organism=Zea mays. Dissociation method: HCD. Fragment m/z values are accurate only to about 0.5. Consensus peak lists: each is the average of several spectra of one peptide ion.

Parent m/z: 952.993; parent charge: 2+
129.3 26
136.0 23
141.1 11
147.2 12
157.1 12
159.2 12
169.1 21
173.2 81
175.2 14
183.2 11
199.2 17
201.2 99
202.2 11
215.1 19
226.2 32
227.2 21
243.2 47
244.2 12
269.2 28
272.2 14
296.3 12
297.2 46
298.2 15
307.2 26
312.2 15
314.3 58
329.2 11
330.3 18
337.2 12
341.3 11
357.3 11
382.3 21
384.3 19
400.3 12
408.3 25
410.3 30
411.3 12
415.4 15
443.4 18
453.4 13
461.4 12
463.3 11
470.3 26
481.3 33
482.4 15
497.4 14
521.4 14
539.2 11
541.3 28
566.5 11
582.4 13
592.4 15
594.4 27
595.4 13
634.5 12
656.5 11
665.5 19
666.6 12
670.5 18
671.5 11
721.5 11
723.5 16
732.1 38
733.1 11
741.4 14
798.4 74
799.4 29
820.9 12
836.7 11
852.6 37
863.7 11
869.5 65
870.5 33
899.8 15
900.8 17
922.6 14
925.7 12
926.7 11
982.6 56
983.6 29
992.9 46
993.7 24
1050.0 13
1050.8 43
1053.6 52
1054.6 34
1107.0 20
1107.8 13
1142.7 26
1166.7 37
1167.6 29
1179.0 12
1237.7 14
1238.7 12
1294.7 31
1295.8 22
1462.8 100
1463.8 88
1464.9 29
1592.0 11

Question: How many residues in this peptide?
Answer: Peptide length = 19 residues.

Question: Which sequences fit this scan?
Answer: SILEPAGALALAGAEAYC[Carbamidomethyl]K
How sure: 99%

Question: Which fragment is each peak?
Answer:
mz,ion
129.3,y1-18
136.0,Y immonium
147.2,y1
173.2,a2
183.2,b2-18
201.2,b2
296.3,b3-18
307.2,y2
314.3,b3
415.4,a4
443.4,b4
470.3,y3
541.3,y4
670.5,y5
721.5,b8-18
732.1,y15(2+)
741.4,y6
798.4,y7
799.4,y7 isotope
852.6,b9
869.5,y8
870.5,y8 isotope
982.6,y9
983.6,y9 isotope
1053.6,y10
1054.6,y10 isotope
1107.8,b12
1166.7,y11
1167.6,y11 isotope
1237.7,y12
1238.7,y12 isotope
1294.7,y13
1295.8,y13 isotope
1462.8,y15
1463.8,y15 isotope

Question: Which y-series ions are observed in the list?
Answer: y1, y2, y3, y4, y5, y6, y7, y8, y9, y10, y11, y12, y13 and y15.